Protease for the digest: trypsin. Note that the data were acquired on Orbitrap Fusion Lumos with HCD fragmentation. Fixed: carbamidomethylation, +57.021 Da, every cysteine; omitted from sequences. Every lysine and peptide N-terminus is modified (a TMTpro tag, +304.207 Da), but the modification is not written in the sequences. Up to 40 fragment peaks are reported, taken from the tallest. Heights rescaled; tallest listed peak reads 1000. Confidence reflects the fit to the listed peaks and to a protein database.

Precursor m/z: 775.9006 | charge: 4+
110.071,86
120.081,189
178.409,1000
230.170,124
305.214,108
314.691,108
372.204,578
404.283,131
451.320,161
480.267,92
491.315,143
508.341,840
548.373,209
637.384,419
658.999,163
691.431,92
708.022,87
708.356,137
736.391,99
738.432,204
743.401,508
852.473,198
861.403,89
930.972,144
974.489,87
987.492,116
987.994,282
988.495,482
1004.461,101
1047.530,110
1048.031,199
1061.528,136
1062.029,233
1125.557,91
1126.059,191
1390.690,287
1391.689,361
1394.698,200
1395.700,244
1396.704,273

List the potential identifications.
VSHDPFAQQRPYENFQNTEGK
Conf.: near certain

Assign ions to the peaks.
y1 at 451.320, y2 at 508.341, y3 at 637.384, y4 at 738.432, y5 at 852.473, b1 at 404.283, b2 at 491.315, b3++ at 314.691, b4 at 743.401, b4++ at 372.204, b14++ at 987.492, imm H at 110.071, imm F at 120.081, intact tag at 305.214

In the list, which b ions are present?
b1, b2, b3, b4 and b14.

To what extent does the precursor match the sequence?
The calculated m/z equals 775.8988; accordingly, the error equals +2.4 ppm.